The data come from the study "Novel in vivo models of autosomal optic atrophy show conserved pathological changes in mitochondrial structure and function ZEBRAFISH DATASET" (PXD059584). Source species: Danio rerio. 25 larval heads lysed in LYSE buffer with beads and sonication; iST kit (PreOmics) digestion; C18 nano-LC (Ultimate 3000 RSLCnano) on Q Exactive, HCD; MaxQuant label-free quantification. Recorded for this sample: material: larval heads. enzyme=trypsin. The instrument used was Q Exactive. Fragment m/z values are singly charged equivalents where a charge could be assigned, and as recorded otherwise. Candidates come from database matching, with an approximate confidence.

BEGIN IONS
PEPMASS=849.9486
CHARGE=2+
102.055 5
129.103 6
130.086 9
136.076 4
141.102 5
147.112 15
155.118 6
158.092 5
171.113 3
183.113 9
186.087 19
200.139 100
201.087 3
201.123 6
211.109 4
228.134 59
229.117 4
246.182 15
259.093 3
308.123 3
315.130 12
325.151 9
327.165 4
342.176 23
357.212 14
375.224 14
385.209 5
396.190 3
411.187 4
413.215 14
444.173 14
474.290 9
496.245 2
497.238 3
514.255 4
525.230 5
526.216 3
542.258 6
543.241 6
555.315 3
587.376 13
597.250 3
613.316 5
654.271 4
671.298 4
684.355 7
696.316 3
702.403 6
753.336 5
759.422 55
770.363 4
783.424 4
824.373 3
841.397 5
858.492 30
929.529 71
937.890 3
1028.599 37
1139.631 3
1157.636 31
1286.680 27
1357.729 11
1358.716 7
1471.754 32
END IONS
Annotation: immonium E 102.055 | y1-H2O+ 129.103 | y1-NH3+ 130.086 | y1+ 147.112 | internal NA-CO 158.092 | internal VA 171.113 | internal NA 186.087 | a2+ 200.139 | internal AE 201.087 | internal EV-CO 201.123 | b2-NH3+ 211.109 | b2+ 228.134 | internal EV 229.117 | y2+ 246.182 | internal EE 259.093 | internal NAE 315.130 | b3-NH3+ 325.151 | b3+ 342.176 | y3-H2O+ 357.212 | y3+ 375.224 | internal VGDL 385.209 | b4-NH3+ 396.190 | b4+ 413.215 | internal NAEE 444.173 | y4+ 474.290 | b5-NH3+ 525.230 | b5+ 542.258 | y5+ 587.376 | b6-NH3+ 654.271 | b6+ 671.298 | y6+ 702.403 | b7-NH3+ 753.336 | y7+ 759.422 | b7+ 770.363 | b8-NH3+ 824.373 | b8+ 841.397 | y8+ 858.492 | y9+ 929.529 | y10+ 1028.599 | y11-H2O+ 1139.631 | y11+ 1157.636 | y12+ 1286.680 | y13+ 1357.729 | y14+ 1471.754
Candidate: NINAEEVAVGDLVEVK
Estimated probability: 0.99
Close rivals: none
Modifications: none
Matched intensity: 89%
Bonds covered: 14 of 15
From protein: Sodium/potassium-transporting ATPase subunit alpha (atp1a1a.1, Q9DGL6)
Protein positions: 182-197
Order not shown by the fragments: N1-I2